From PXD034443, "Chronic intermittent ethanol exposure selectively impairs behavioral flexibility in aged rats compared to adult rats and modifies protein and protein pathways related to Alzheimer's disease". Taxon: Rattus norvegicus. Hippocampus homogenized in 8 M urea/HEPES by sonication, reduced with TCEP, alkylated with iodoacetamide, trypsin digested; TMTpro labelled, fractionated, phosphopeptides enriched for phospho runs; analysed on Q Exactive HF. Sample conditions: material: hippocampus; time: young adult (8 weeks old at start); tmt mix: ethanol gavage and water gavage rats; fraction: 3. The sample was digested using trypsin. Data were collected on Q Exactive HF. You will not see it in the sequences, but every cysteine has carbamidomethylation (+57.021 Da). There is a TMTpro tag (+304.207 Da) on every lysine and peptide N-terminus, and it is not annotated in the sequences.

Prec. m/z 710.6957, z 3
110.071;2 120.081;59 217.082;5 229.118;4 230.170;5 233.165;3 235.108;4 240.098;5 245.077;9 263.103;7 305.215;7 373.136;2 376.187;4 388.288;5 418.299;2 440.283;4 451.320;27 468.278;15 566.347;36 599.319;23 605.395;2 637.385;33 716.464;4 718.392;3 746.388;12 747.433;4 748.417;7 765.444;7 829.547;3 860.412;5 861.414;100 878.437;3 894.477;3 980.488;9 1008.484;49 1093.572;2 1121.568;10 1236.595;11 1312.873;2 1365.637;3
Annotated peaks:
m/z 120.081: immonium F
m/z 217.082: internal DE-CO
m/z 229.118: internal LD
m/z 235.108: internal FD-CO
m/z 245.077: internal DE
m/z 263.103: internal FD
m/z 305.215: tag ion
m/z 373.136: internal DEQ
m/z 376.187: internal DFL
m/z 440.283: a1
m/z 451.320: y1
m/z 468.278: b1
m/z 566.347: y2
m/z 599.319: b2
m/z 637.385: y3
m/z 718.392: a3
m/z 746.388: b3
m/z 747.433: y4-H2O
m/z 748.417: y4-NH3
m/z 765.444: y4
m/z 861.414: b4
m/z 980.488: a5
m/z 1008.484: b5
m/z 1093.572: a6
m/z 1121.568: b6
m/z 1236.595: b7
m/z 1365.637: b8
Proposed peptide: YMFDFLDEQADK
Confidence in the match: high
Calculated mass: 2129.0636 Da; Backbone bonds with an ion: 11 of 11; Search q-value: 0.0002; Precursor neutral mass: 2129.065 Da